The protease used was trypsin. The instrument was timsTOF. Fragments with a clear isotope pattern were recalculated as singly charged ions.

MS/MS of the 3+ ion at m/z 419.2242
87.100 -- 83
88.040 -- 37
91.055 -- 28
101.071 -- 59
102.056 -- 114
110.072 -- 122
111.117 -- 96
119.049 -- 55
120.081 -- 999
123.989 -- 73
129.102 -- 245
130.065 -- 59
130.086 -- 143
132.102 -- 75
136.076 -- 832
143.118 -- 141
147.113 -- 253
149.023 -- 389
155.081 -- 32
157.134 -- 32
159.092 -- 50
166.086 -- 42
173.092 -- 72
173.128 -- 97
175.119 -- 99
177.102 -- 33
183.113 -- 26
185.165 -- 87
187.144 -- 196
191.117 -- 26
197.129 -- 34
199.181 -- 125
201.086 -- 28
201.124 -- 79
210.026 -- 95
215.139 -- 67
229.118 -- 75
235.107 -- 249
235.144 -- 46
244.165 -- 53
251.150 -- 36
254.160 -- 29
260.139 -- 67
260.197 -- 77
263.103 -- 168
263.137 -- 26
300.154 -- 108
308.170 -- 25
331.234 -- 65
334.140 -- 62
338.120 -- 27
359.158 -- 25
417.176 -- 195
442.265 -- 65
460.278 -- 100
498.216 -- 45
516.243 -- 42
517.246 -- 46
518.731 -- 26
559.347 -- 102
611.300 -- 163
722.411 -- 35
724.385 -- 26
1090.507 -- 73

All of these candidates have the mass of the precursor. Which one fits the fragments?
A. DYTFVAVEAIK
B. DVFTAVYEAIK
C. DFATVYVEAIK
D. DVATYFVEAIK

The answer is C. Matched b and y ions: 5 for A, 5 for B, 8 for C and 5 for D.

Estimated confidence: high, 99%
What each peak is:
a1 88.040
imm. E 102.056
imm. F 120.081
y1-18 129.102
y1-17 130.086
imm. Y 136.076
y1 147.113
int(AT-18) 155.081
int(AT) 173.092
int(TV-28) 173.128
int(TV-18) 183.113
int(EA) 201.086
int(TV) 201.124
int(VE) 229.118
a2 235.107
int(VY-28) 235.144
y2 260.197
b2 263.103
int(VY) 263.137
int(VEA) 300.154
y3 331.234
b3 334.140
b4-18 417.176
y4-18 442.265
y4 460.278
b5-18 516.243
y5 559.347
y6 722.411